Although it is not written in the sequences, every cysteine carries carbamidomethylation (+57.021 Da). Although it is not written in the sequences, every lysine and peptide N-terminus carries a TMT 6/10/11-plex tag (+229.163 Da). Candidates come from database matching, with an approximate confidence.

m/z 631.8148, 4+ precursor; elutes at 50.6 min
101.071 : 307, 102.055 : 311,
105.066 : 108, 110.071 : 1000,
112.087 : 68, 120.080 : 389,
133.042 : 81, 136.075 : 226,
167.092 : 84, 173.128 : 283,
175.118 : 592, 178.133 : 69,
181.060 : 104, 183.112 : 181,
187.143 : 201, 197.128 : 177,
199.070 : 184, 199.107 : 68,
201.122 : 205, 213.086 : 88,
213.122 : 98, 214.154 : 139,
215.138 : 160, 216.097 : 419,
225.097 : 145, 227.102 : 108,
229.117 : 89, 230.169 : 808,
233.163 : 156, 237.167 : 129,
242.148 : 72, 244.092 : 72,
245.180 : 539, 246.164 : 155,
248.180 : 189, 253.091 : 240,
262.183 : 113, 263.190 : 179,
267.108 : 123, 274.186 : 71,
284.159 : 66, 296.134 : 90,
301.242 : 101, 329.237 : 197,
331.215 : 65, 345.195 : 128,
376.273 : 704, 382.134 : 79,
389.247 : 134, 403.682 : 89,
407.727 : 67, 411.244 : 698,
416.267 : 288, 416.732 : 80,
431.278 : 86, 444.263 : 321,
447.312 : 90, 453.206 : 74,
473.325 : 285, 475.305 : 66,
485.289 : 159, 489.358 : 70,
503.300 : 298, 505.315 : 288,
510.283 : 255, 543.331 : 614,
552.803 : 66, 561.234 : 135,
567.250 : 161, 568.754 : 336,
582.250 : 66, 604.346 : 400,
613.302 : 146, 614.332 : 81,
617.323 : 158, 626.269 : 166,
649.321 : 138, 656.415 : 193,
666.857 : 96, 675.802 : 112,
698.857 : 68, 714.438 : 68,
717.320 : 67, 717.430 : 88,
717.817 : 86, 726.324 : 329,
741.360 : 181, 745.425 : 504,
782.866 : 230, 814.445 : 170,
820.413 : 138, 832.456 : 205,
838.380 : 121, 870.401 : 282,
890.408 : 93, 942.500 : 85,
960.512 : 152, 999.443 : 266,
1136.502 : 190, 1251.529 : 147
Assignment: VSSELSQITVDHEEQSDHVR
Reliability: 99%
Modified residues: only the fixed ones | Chemical formula: C102[13C]4H171N30[15N]O40 | Intensity explained: 46% | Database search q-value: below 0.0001 | Measured neutral mass: 2523.230 Da | Stretches of unproven order: E4-L5, S16-D17
Labelled peaks:
101.07  immonium Q
102.06  immonium E
110.07  immonium H
112.09  immonium R-NH3
175.12  y1
230.17  intact tag
274.19  y2
301.24  a1
329.24  b1
382.13  internal DHE
411.24  y3
416.27  b2
453.21  internal TVDH
475.31  a3
485.29  b3-H2O
503.30  b3
568.75  y9++
613.30  y5
614.33  b4-H2O
626.27  y10++
675.80  y11++
717.32  y12-H2O++
717.43  a5
717.82  y12-NH3++
726.32  y12++
741.36  y6
745.43  b5
782.87  y13++
814.45  b6-H2O
832.46  b6
838.38  y14-NH3++
870.40  y7
890.41  y15++
942.50  b7-H2O
960.51  b7
999.44  y8
1136.50  y9
1251.53  y10

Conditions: Source species: Mus musculus. Conditions of this sample: material: CD4+ T cell blasts; extract: streptavidin affinity purification; mixed: p110δ-AviTag vs control pull-down, unstimulated vs TCR-stimulated. Digested with trypsin. The measurements used Q Exactive Plus as the mass spectrometer and HCD for fragmentation.